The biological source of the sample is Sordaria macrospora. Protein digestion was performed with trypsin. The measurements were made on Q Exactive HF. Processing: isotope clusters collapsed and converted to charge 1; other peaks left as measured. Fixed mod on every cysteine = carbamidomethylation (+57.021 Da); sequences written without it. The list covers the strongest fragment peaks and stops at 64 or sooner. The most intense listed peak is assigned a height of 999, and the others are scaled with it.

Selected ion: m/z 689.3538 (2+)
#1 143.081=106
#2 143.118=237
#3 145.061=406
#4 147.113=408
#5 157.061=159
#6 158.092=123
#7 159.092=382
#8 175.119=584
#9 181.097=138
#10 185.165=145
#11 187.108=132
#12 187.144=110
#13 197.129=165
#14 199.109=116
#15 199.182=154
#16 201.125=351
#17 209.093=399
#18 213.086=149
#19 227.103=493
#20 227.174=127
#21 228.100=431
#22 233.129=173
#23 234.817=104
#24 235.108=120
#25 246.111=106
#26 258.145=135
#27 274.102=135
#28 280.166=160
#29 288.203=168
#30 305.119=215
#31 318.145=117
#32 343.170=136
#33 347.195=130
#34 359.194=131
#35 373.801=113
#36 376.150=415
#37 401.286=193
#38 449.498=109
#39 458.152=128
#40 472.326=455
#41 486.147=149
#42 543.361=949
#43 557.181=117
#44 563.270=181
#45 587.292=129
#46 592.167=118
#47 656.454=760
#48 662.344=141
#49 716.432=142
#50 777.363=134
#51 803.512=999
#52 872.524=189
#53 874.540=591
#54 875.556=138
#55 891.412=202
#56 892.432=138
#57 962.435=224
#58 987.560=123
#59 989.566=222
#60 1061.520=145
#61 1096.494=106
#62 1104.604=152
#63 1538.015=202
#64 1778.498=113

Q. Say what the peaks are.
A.
| m/z | ion |
|---|---|
| 175.119 | y1+ +R |
| 288.203 | y2+ +I |
| 401.286 | y3+ +L |
| 472.326 | y4+ +A |
| 543.361 | y5+ +A |
| 656.454 | y6+ +I |
| 803.512 | y7+ +F |
| 874.540 | y8+ +A |
| 989.566 | y9+ +D |
| 1104.604 | y10+ +D |
| 145.061 | b2+ +SG |
| 274.102 | b3+ +E |
| 158.092 | y1-NH3+ |
| 486.147 | b5-H2O+ |
| 557.181 | b6-H2O+ |
| 246.111 | a3+ |
| 143.081 | internal-AA |
| 199.182 | internal-LI-CO |
| 227.174 | internal-LI |

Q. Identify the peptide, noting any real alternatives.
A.
#1 SGEDDAFIAALIR (0.99)

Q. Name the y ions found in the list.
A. y1, y2, y3, y4, y5, y6, y7, y8, y9 and y10.

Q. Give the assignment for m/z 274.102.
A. The ion b3+ accounts for m/z 274.102: the first 3 residues (SGE), charge 1+.

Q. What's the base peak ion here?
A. The signal at m/z 803.512 is annotated y7+: the last 7 residues (FIAALIR), charge 1+.